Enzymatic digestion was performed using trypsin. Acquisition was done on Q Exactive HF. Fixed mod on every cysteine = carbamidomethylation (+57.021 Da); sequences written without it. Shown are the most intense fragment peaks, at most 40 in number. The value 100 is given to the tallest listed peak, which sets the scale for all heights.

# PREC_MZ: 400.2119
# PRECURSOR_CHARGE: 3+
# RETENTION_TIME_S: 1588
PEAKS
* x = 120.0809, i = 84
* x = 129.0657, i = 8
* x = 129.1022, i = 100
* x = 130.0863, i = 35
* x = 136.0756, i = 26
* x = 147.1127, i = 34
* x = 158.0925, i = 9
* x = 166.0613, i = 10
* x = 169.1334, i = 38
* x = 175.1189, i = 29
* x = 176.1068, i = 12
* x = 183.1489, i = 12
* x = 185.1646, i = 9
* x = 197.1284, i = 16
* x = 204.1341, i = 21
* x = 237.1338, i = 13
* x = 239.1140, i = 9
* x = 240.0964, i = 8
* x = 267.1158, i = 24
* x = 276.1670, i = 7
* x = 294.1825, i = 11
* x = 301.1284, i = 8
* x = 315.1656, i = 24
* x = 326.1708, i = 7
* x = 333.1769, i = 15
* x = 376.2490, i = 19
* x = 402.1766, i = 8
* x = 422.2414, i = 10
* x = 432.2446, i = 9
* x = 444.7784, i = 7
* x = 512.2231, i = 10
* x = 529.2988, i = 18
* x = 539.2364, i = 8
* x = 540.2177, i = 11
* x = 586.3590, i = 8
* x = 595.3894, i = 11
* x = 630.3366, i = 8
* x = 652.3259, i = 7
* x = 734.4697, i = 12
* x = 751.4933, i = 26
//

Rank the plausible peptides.
QQYHIPVEGK - secure, 99%

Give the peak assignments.
* 147.1127 = y1 +K
* 204.1341 = y2 +G
* 333.1769 = y3 +E
* 432.2446 = y4 +V
* 529.2988 = y5 +P
* 129.1022 = y1-H2O
* 130.0863 = y1-NH3
* 315.1656 = y3-H2O
* 239.1140 = b2-H2O
* 240.0964 = b2-NH3
* 402.1766 = b3-H2O
* 539.2364 = b4-H2O
* 540.2177 = b4-NH3
* 652.3259 = b5-H2O
* 326.1708 = int(PVE)
* 136.0756 = imm(Y)

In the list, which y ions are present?
y1, y2, y3, y4 and y5.

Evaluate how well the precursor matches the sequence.
Expected m/z 400.2120; deviation -0.3 ppm.

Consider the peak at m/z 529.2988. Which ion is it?
That peak, m/z 529.2988, is y5: the last 5 residues (PVEGK), charge 1+.